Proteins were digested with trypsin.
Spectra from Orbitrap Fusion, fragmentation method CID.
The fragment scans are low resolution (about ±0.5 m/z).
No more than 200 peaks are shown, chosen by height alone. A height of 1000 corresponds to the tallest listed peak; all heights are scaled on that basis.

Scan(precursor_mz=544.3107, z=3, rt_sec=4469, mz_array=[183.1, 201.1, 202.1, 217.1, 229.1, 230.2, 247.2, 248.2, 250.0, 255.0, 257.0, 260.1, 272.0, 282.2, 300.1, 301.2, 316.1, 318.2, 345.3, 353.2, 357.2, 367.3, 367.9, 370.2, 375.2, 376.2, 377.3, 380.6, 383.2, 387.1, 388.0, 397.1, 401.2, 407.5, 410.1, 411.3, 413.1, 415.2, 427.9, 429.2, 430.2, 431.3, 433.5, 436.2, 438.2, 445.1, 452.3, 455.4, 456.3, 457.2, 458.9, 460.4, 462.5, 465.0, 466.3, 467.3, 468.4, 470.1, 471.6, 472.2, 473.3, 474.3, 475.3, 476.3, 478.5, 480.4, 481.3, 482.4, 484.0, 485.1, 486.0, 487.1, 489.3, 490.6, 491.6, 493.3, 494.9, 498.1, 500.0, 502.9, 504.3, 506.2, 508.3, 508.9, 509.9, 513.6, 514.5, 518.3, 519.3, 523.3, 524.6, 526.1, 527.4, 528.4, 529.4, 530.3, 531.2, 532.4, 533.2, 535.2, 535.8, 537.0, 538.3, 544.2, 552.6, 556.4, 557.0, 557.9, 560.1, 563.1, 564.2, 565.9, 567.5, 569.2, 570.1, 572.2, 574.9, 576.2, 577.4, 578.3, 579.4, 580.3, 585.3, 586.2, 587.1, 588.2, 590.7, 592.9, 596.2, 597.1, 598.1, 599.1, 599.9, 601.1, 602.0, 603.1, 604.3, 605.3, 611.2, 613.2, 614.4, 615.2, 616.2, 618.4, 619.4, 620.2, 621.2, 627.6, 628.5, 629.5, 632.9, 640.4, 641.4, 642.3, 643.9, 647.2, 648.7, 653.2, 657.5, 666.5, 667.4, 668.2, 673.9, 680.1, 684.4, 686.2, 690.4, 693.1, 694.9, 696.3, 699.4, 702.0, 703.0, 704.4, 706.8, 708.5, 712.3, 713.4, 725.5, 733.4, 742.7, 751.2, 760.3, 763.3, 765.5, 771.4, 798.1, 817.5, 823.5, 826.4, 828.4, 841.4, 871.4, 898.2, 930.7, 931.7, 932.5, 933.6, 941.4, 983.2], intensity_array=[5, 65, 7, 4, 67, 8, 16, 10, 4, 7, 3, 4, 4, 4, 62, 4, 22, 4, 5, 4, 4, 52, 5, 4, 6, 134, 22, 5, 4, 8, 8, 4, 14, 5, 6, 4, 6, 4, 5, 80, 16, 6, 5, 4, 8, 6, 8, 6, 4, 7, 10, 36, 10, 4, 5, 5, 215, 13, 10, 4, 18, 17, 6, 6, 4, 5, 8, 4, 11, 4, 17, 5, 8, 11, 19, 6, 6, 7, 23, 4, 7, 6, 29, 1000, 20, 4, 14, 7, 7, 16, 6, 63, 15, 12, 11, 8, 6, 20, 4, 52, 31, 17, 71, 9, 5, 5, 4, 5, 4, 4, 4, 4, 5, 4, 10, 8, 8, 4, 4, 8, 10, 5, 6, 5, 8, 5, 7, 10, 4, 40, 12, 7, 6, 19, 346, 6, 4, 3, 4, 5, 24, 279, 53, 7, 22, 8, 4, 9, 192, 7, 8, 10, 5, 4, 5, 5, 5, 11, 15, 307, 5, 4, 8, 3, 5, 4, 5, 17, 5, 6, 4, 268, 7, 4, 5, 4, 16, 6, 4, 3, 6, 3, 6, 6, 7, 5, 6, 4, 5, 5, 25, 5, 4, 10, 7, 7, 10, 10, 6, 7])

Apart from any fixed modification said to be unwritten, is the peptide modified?
Yes, record a TMT 6/10/11-plex tag on K9 and a TMT 6/10/11-plex tag on K10.

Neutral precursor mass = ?
Mass (neutral) 1629.910 Da, computed as (m/z − 1.00728) × 3.

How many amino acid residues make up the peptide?
It contains 10 residues.

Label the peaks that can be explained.
  376.2 y1 +K(tmt)
  367.3 y2++ +K(tmt)
  460.4 y3++ +W
  508.9 y4++ +P
  602.0 y6++ +DA
  666.5 y7++ +E
  702.0 y8++ +A
  468.4 y8+++
  229.1 b2 +DL
  300.1 b3 +A
  429.2 b4 +E
  615.2 b6 +DA
  628.5 b9++ +PWK(tmt)
  526.1 b5-H2O
  597.1 b6-H2O
  619.4 b9-H2O++
  201.1 a2
  538.3 prec-H2O+++
  377.3 y1 13C
  430.2 b4 13C
  598.1 b6-H2O 13C
  616.2 b6 13C

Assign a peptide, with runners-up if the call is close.
DLAEDAPWK(tmt)K(tmt)
Est. probability: 0.99

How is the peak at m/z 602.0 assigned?
At m/z 602.0: y6++, corresponding to the last 6 residues (DAPWKK), charge 2+.

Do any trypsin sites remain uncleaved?
Yes, 1; the enzyme did not cut after K9.

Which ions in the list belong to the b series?
b2, b3, b4, b6 and b9.

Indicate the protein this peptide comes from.
Filamin-A (FLNA, P21333), residues 34 to 43; number of other genes with the same peptide: 2.